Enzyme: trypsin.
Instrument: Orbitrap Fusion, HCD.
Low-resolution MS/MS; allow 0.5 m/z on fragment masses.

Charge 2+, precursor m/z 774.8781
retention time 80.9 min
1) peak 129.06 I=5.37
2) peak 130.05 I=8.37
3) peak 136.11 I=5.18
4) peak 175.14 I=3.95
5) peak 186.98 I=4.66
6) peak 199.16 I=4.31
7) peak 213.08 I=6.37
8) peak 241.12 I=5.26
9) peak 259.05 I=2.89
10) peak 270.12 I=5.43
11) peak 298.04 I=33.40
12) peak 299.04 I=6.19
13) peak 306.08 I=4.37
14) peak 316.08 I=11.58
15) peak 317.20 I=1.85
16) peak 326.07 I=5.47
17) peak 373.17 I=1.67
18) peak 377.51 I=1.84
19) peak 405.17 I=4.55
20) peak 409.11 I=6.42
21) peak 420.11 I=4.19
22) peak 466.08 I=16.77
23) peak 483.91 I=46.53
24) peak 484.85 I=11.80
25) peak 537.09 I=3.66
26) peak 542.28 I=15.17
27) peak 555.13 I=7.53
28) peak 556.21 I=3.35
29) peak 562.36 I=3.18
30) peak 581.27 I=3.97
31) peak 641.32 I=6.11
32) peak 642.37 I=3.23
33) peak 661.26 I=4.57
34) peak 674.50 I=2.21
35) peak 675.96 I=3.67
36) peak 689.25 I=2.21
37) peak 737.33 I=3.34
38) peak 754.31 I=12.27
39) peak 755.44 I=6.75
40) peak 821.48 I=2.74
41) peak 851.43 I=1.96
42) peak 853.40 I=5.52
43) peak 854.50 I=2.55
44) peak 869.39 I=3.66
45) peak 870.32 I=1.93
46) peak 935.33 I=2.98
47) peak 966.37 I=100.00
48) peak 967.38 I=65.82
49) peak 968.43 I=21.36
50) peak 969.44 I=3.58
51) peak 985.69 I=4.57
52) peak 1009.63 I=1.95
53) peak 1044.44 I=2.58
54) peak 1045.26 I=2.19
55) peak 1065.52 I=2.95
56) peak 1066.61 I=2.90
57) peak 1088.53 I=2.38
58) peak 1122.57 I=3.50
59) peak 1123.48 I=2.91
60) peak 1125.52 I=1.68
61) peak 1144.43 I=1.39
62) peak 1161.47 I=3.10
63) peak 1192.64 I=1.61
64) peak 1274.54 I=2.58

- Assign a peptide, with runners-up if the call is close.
  [Gln->pyro-Glu]-QGEEGVPDLVHVMR (almost certain)

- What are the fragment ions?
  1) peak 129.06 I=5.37 n/a
2) peak 130.05 I=8.37 n/a
3) peak 136.11 I=5.18 n/a
4) peak 175.14 I=3.95 y1
5) peak 186.98 I=4.66 n/a
6) peak 199.16 I=4.31 n/a
7) peak 213.08 I=6.37 n/a
8) peak 241.12 I=5.26 n/a
9) peak 259.05 I=2.89 n/a
10) peak 270.12 I=5.43 a3
11) peak 298.04 I=33.40 b3
12) peak 299.04 I=6.19 n/a
13) peak 306.08 I=4.37 y2
14) peak 316.08 I=11.58 n/a
15) peak 317.20 I=1.85 n/a
16) peak 326.07 I=5.47 n/a
17) peak 373.17 I=1.67 n/a
18) peak 377.51 I=1.84 n/a
19) peak 405.17 I=4.55 y3
20) peak 409.11 I=6.42 b4-18
21) peak 420.11 I=4.19 n/a
22) peak 466.08 I=16.77 b5-18
23) peak 483.91 I=46.53 y8(2+) or b5
24) peak 484.85 I=11.80 n/a
25) peak 537.09 I=3.66 n/a
26) peak 542.28 I=15.17 y4
27) peak 555.13 I=7.53 a6
28) peak 556.21 I=3.35 n/a
29) peak 562.36 I=3.18 n/a
30) peak 581.27 I=3.97 n/a
31) peak 641.32 I=6.11 y5
32) peak 642.37 I=3.23 y5 iso1
33) peak 661.26 I=4.57 n/a
34) peak 674.50 I=2.21 n/a
35) peak 675.96 I=3.67 n/a
36) peak 689.25 I=2.21 n/a
37) peak 737.33 I=3.34 y6-17
38) peak 754.31 I=12.27 y6
39) peak 755.44 I=6.75 y6 iso1
40) peak 821.48 I=2.74 n/a
41) peak 851.43 I=1.96 y7-18
42) peak 853.40 I=5.52 n/a
43) peak 854.50 I=2.55 n/a
44) peak 869.39 I=3.66 y7
45) peak 870.32 I=1.93 y7 iso1
46) peak 935.33 I=2.98 n/a
47) peak 966.37 I=100.00 y8
48) peak 967.38 I=65.82 y8 iso1
49) peak 968.43 I=21.36 n/a
50) peak 969.44 I=3.58 n/a
51) peak 985.69 I=4.57 n/a
52) peak 1009.63 I=1.95 n/a
53) peak 1044.44 I=2.58 n/a
54) peak 1045.26 I=2.19 n/a
55) peak 1065.52 I=2.95 y9
56) peak 1066.61 I=2.90 n/a
57) peak 1088.53 I=2.38 n/a
58) peak 1122.57 I=3.50 y10
59) peak 1123.48 I=2.91 y10 iso1
60) peak 1125.52 I=1.68 n/a
61) peak 1144.43 I=1.39 b11
62) peak 1161.47 I=3.10 n/a
63) peak 1192.64 I=1.61 n/a
64) peak 1274.54 I=2.58 n/a

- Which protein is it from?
  Protein phosphatase 1A (XELAEV_18039805mg, A0A974C8C7), residues 456 to 469; number of other genes with the same peptide: 3.